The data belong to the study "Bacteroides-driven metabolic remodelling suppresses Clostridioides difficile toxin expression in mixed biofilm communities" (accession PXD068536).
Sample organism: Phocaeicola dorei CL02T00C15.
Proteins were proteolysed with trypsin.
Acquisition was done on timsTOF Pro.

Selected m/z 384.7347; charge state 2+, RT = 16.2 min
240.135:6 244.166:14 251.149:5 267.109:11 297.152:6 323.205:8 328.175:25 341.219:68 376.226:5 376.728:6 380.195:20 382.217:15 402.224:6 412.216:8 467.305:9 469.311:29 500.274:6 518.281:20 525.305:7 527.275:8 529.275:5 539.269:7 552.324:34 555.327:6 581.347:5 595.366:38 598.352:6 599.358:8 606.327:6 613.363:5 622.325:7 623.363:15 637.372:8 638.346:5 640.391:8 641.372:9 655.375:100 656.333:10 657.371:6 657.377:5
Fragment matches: 244.17 y2 +PK, 341.22 y3 +P, 655.38 y6 +NSL, 525.31 b5, 637.37 y6-H2O, 638.35 y6-NH3, 297.15 b3-H2O, 376.23 precursor-NH3 2+, 412.22 int(NSLP)
Peptide call: INSLPPK
Assignment confidence: likely, 75%
Other possibilities: anything else - long shot, 25%
Precursor neutral mass: 767.455 Da